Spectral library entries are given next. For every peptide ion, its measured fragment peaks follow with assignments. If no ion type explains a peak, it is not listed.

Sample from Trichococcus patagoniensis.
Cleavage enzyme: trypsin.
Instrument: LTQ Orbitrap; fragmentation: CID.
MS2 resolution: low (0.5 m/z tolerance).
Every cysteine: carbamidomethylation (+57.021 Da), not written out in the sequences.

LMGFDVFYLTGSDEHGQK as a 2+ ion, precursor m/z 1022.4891
BEGIN PEAKS
564.07   9 [b5],
598.29   17 [y5],
856.77   41 [b15^2],
857.43   68 [y8],
900.31   25 [y16^2],
955.33   15 [b8-H2O],
958.42   66 [y9],
1068.21   10 [b9-H2O],
1071.25   58 [y10],
1072.28   35 [y10+i],
1234.35   100 [y11],
1235.37   25 [y11+i],
1363.38   9 [y12-H2O],
1381.41   38 [y12],
1382.59   17 [y12+i],
1480.32   27 [y13],
1481.29   9 [y13+i],
1595.70   10 [y14]
END PEAKS
Reliability: 99%